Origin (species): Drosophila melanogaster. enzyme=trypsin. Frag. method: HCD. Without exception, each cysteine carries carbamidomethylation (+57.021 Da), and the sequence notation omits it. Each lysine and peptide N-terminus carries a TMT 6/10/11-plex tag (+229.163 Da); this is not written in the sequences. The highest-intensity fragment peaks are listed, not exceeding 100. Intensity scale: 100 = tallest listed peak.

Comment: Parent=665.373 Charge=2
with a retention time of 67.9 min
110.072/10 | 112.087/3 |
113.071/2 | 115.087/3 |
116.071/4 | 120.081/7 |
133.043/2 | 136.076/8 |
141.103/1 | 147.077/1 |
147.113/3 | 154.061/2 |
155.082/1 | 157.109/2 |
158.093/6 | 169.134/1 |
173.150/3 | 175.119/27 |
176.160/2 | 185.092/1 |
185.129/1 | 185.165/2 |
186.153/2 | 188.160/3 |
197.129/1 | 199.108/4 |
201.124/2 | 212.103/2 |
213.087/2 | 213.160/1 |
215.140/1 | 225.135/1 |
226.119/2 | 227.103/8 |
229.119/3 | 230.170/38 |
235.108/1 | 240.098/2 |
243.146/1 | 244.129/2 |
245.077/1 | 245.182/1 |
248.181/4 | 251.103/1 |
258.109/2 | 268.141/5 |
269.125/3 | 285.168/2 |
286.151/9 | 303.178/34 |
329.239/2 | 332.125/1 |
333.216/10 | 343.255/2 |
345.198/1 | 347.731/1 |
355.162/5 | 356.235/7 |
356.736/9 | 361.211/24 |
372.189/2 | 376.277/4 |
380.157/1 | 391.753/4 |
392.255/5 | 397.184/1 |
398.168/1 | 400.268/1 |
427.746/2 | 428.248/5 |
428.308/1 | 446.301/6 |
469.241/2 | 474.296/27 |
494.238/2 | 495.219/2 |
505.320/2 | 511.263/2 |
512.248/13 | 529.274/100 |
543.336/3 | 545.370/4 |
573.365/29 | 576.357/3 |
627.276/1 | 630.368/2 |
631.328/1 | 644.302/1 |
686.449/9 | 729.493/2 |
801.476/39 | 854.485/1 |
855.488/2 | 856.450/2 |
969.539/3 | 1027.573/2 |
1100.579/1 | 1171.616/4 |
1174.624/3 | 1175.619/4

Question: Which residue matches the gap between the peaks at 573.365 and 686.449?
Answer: The step is 113.084; leucine or isoleucine (L/I) has residue mass 113.084 and matches it.

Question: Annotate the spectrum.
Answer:
175.12  y1 +R
303.18  y2 +Q
529.27  y4 +PE
644.30  y5 +D
856.45  y7 +VI
969.54  y8 +L
361.21  b1 +M
474.30  b2 +L
573.37  b3 +V
686.45  b4 +I
801.48  b5 +D
1027.57  b7 +PE
157.11  y1-H2O
158.09  y1-NH3
285.17  y2-H2O
286.15  y2-NH3
511.26  y4-H2O
512.25  y4-NH3
627.28  y5-NH3
333.22  a1
446.30  a2
545.37  a3
185.09  int(DP-CO)
185.17  int(LV-CO)
199.11  int(PE-CO)
201.12  int(ID-CO)
213.09  int(DP)
213.16  int(LV)
227.10  int(PE)
229.12  int(ID)
240.10  int(EQ-H2O)
258.11  int(EQ)
355.16  int(PEQ)
112.09  imm R-NH3
230.17  cleaved tag

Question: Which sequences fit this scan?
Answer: MLVIDPEQR
Assignment confidence: 99%

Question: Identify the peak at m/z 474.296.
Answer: The peak at m/z 474.296 belongs to b2, i.e. the first 2 residues (ML), charge 1+.

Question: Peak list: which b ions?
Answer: b1, b2, b3, b4, b5 and b7.

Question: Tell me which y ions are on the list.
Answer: y1, y2, y4, y5, y7 and y8.

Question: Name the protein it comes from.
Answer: Stress-activated protein kinase JNK (bsk, P92208), residues 300 to 308.